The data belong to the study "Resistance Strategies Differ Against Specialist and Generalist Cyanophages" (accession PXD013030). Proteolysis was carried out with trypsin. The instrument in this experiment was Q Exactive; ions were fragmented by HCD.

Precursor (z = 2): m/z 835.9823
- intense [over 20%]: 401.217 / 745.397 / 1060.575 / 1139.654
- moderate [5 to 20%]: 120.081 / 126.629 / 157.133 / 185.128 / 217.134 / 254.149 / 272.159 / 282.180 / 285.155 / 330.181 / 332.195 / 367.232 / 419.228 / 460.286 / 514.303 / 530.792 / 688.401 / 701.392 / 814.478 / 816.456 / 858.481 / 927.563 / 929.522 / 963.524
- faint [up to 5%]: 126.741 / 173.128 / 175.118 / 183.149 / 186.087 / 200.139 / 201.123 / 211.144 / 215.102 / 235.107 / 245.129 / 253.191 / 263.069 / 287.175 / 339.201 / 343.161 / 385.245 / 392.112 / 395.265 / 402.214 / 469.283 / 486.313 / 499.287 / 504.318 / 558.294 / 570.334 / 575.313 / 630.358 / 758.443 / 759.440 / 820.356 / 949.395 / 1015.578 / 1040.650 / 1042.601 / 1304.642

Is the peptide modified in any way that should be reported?
No, there is none to report.

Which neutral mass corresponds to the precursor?
It comes to 1669.950 Da, via (m/z − 1.00728) × 2.

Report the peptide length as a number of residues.
16 amino acid residues.

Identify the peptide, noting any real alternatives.
ALFSIPLALPGTPFAR
Conf.: confident, 99%

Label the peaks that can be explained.
120.08: F immonium, 157.13: a2, 173.13: int SI-CO, 175.12: y1, 183.15: int IP-CO, 185.13: b2, 201.12: int SI, 211.14: int IP, 217.13: int PF-CO, 235.11: int FS, 245.13: int PF, 282.18: int PLA, 332.20: b3, 339.20: int ALPG, 395.27: int IPLA, 401.22: b4-H2O, 419.23: b4, 514.30: b5-H2O, 570.33: y11²⁺, 745.40: y7, 858.48: y8, 929.52: y9, 1042.60: y10, 1139.65: y11